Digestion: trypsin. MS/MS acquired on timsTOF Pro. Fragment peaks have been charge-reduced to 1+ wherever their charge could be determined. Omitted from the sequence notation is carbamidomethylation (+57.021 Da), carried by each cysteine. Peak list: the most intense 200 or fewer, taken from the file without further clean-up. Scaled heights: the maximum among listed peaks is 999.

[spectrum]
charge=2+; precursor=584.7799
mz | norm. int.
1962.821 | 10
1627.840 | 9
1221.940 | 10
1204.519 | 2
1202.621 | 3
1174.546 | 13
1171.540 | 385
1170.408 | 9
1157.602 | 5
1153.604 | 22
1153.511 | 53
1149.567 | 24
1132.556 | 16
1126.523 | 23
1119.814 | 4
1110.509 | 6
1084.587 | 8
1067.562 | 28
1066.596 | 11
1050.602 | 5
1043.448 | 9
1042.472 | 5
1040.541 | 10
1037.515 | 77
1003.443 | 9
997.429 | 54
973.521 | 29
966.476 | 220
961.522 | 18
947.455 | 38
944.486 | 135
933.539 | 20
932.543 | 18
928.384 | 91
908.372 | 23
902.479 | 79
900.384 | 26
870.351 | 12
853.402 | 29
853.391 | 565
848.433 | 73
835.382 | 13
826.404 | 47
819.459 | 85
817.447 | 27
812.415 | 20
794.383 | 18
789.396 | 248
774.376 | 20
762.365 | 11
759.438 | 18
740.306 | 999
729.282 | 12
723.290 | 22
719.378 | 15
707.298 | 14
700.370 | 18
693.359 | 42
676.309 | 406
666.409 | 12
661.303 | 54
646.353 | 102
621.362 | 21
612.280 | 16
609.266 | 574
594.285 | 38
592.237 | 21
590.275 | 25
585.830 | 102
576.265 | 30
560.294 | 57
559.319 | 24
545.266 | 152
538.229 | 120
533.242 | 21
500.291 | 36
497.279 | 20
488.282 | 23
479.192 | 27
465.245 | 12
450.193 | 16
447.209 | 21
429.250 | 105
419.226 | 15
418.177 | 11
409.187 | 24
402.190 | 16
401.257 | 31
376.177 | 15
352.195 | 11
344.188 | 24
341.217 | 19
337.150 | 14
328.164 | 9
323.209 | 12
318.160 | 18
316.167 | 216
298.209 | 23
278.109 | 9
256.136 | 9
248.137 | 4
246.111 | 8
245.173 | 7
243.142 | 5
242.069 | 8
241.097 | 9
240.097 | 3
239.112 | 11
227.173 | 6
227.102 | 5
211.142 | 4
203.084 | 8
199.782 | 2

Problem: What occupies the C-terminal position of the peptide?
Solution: Residue: arginine (R).

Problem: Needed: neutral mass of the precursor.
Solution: 1167.545 Da, which is the difference m/z − 1.00728 multiplied by 2.

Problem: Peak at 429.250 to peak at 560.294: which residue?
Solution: Gap 131.044: methionine (M), residue mass 131.040.

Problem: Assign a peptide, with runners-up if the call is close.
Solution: {"MALLMAEM[Oxidation]SR": "high, 99%"}

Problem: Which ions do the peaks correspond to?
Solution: 203.084 is b2, 227.173 is internal LL, 316.167 is b3, 401.257 is a4, 409.187 is y3, 429.250 is b4, 538.229 is y4, 545.266 is y5-CH4SO, 560.294 is b5, 576.265 is p-NH3 2+, 592.237 is y5-NH3, 609.266 is y5, 676.309 is y6-CH4SO, 740.306 is y6, 789.396 is y7-CH4SO, 835.382 is y7-H2O, 853.391 is y7, 902.479 is y8-CH4SO, 966.476 is y8, 1037.515 is y9